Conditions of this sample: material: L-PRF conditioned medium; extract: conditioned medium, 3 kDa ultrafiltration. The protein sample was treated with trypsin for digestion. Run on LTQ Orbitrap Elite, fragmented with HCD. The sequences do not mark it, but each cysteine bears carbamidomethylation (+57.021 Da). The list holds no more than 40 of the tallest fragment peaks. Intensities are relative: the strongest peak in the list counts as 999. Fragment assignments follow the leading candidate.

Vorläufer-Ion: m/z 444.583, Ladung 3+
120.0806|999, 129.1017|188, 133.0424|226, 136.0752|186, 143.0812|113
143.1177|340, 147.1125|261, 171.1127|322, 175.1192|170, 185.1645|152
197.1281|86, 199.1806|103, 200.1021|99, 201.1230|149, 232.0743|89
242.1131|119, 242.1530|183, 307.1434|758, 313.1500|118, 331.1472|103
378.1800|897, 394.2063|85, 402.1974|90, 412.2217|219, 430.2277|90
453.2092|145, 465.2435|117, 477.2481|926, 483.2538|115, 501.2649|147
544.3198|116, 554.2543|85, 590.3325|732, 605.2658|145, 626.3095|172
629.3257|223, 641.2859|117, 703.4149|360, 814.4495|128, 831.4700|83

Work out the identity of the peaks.
- y1+ +K, 147.1125
- y2+ +C, 307.1434
- y3+ +A, 378.1800
- y4+ +V, 477.2481
- y5+ +L, 590.3325
- y6+ +L, 703.4149
- y7+ +Q, 831.4700
- b2+ +VA, 171.1127
- b3+ +A, 242.1530
- b5+ +ST, 430.2277
- b6+ +A, 501.2649
- b7+ +Q, 629.3257
- y1-H2O+, 129.1017
- y7-NH3+, 814.4495
- b5-H2O+, 412.2217
- b6-H2O+, 483.2538
- a2+, 143.1177
- AA internal, 143.0812
- AQ internal, 200.1021
- AC internal, 232.0743
- C(cam) immonium, 133.0424

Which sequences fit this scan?
VAASTAQLLVACK
Confidence in the match: secure

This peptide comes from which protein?
Talin-1 (TLN1, Q9Y490), residues 2431 to 2443; the same sequence is also encoded elsewhere (other genes: 1).